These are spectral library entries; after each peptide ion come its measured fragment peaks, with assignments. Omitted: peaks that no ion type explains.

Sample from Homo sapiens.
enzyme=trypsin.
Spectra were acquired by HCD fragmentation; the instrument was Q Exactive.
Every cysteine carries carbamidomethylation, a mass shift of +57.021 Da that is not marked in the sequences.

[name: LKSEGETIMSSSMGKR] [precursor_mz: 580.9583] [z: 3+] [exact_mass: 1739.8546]
104.053 / 25 "imm(M)"
175.119 / 26 "y1"
186.123 / 7 "GK internal"
189.087 / 8 "SE-CO internal"
217.082 / 9 "SE internal"
242.186 / 11 "b2"
288.118 / 6 "GET internal"
333.174 / 7 "y6^2"
360.235 / 12 "y3"
376.689 / 10 "y7^2"
442.209 / 14 "y8^2"
491.275 / 12 "y4"
543.262 / 7 "y15^3"
578.311 / 21 "y5"
644.323 / 8 "b6"
665.338 / 38 "y6"
727.366 / 29 "b7-H2O"
734.359 / 7 "y7-H2O"
745.370 / 31 "b7"
750.342 / 25 "y14^2"
752.369 / 100 "y7"
814.388 / 7 "y15^2"
840.447 / 8 "b8-H2O"
858.456 / 21 "b8"
865.403 / 6 "y8-H2O"
883.410 / 96 "y8"
996.494 / 19 "y9"
1097.541 / 16 "y10"
1283.602 / 7 "y12"
Match confidence: very strong